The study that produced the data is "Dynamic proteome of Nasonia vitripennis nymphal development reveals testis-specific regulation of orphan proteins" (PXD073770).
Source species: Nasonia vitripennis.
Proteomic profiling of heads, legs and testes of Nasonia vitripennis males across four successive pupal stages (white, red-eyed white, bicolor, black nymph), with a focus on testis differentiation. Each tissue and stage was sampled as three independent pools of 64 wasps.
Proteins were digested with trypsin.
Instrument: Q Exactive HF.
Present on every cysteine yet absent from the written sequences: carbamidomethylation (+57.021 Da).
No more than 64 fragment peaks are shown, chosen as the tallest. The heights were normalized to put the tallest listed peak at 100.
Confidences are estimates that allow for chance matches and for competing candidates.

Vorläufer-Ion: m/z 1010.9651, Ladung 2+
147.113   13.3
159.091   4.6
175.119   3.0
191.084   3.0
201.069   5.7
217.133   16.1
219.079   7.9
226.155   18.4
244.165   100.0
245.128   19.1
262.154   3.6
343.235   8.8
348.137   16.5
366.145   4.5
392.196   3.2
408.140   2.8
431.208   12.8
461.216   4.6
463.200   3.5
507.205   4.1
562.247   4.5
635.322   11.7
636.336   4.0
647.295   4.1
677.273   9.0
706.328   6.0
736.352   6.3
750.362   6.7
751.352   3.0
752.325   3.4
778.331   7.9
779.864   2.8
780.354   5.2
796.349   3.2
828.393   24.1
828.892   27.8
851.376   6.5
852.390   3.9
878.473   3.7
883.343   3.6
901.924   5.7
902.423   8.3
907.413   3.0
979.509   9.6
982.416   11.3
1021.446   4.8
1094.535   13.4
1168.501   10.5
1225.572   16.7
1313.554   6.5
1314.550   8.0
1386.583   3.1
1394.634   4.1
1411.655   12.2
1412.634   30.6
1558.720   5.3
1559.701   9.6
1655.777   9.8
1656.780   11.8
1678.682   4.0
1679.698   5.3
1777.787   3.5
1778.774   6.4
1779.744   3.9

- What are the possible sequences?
  MSFPFWMDTKDYEVPK (very strong)

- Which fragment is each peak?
  y1 = 147.113 | imm W = 159.091 | a2 = 191.084 | b2-H2O = 201.069 | internal FP-CO = 217.133 | b2 = 219.079 | y2-H2O = 226.155 | y2 = 244.165 | internal FP = 245.128 | y3 = 343.235 | b3-H2O = 348.137 | b3 = 366.145 | internal FPF = 392.196 | internal DYE = 408.140 | internal PFW = 431.208 | b4 = 463.200 | internal DYEV = 507.205 | internal PFWM = 562.247 | internal PFWMD = 677.273 | y11++ = 706.328 | y6 = 750.362 | b6-H2O = 778.331 | y12++ = 779.864 | b6 = 796.349 | y13++ = 828.393 | y13++ isotope = 828.892 | y14++ = 901.924 | y14++ isotope = 902.423 | y8 = 979.509 | y9 = 1094.535 | y10 = 1225.572 | b11 = 1386.583 | y11-NH3 = 1394.634 | y11 = 1411.655 | y12 = 1558.720 | y13 = 1655.777 | y13 isotope = 1656.780 | b13 = 1678.682 | b13 isotope = 1679.698

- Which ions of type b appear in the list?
  b2, b3, b4, b6, b11 and b13.

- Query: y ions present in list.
  y1, y2, y3, y6, y8, y9, y10, y11, y12, y13 and y14.

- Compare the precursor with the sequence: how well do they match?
  The expected m/z is 1010.9628, making the error +2.3 ppm.